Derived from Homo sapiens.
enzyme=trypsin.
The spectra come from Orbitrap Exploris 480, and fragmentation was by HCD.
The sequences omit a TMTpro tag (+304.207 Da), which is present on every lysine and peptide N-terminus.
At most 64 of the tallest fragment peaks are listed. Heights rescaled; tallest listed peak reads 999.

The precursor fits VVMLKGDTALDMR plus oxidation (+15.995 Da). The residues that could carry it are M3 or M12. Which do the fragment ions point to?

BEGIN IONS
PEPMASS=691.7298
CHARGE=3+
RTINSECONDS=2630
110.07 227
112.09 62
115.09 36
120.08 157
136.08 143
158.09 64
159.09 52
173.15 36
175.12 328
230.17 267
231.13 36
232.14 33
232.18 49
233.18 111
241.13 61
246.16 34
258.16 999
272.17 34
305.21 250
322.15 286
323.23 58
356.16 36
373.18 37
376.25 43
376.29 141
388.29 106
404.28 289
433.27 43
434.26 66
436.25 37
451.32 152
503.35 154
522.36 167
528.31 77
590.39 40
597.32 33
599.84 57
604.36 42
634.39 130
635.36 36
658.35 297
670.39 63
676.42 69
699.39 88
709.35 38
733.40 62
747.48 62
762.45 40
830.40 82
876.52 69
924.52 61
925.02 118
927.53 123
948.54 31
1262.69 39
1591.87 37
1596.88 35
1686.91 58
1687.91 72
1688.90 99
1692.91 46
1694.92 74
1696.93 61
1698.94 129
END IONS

The site turns out to be M12: VVMLKGDTALDM[+15.9949]R. Judged by y2 at 322.15, b3 at 634.39 and b7^2 at 676.42, the fit is to M12 and not to M3.

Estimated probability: 99%
What each peak is: Imm-R-NH3 112.09; y1-NH3 158.09; y1 175.12; y2-CH4SO 258.16; cleaved tag 305.21; y2 322.15; y3-CH4SO 373.18; a1 376.29; b1 404.28; b2 503.35; b5^2 590.39; b3 634.39; y6-CH4SO 658.35; precursor-CH4SO^3 670.39; b7^2 676.42; b4 747.48; b9^2 762.45; y8-CH4SO 830.40; b11^2 876.52